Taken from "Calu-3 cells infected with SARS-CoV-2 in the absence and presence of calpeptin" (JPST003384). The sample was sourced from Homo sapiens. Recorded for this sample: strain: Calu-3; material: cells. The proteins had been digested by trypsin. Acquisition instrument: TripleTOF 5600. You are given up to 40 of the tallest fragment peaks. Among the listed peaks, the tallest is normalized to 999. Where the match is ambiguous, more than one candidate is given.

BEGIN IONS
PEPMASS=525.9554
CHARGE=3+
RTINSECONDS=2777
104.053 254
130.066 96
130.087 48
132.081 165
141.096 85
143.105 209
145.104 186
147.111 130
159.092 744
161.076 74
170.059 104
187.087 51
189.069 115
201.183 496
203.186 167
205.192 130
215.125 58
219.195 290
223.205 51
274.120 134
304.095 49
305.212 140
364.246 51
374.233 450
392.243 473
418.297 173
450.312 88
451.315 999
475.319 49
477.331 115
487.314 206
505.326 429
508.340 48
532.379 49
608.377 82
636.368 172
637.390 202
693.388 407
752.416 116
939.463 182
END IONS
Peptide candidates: {"[+304.2054]-SLMGMDWK[+304.2054]": "99%"}
Chemical formula: C56[13C]14H114N16[15N]2O18S2 | Calculated mass: 1574.8410 Da | Error: +2.1 ppm | Intensity explained: 59% | Backbone bonds with an ion: 7 of 7 | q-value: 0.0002 | Protein: Probable serine carboxypeptidase CPVL (CPVL, Q9H3G5) | Residues: 399-406 | Protein's organism: Homo sapiens
Fragment annotation:
* 451.315 = y1
* 159.092 = immonium W
* 392.243 = b1
* 505.326 = b2
* 693.388 = b4
* 104.053 = immonium M
* 487.314 = b2-H2O
* 637.390 = y2
* 939.463 = b6
* 636.368 = b3
* 305.212 = tag ion
* 752.416 = y3
* 477.331 = a2
* 189.069 = internal MG
* 608.377 = a3
* 364.246 = a1
* 304.095 = internal GMD